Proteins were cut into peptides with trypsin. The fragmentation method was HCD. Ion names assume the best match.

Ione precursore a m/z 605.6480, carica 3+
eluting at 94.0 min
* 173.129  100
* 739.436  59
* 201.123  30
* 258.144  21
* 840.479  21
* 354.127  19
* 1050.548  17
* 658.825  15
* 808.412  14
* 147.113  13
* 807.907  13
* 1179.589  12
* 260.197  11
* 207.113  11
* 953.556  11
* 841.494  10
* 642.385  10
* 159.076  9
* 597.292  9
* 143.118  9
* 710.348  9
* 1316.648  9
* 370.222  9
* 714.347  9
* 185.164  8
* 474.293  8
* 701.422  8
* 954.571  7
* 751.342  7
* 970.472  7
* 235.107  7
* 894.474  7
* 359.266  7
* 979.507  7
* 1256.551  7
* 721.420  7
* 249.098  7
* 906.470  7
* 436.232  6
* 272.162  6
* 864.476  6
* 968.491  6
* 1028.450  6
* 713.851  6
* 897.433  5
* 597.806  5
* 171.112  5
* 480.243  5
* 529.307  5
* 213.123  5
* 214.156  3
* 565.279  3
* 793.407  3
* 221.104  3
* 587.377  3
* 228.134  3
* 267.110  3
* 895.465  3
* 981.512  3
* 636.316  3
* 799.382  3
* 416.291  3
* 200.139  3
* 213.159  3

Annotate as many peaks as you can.
y1 (147.113), y2 (260.197), y3 (359.266), y4 (474.293), y5 (587.377), y6 (701.422), y7 (864.476), y8 (979.507), y9 (1050.548), y10 (1179.589), y11 (1316.648), y11++ (658.825), y14++ (807.907), b2 (201.123), b3 (272.162), y12-H2O++ (713.851), y12-NH3++ (714.347), a2 (173.129), internal AV-CO (143.118), internal AV (171.112), internal VL-CO (185.164), internal VQ-CO (200.139), internal VL (213.159), internal VQ (228.134), internal HE-H2O (249.098), internal HE (267.110), internal AVQH (436.232), y14++ iso1 (808.412)

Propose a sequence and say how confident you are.
* SLAVQHEADYNLDVLK [99%]
Probable co-eluting peptide: TGVLTPPEGVLK, charge 2, m/z 605.86; its peaks: b2 (159.076), b3 (258.144), y6 (642.385), y7 (739.436), y8 (840.479)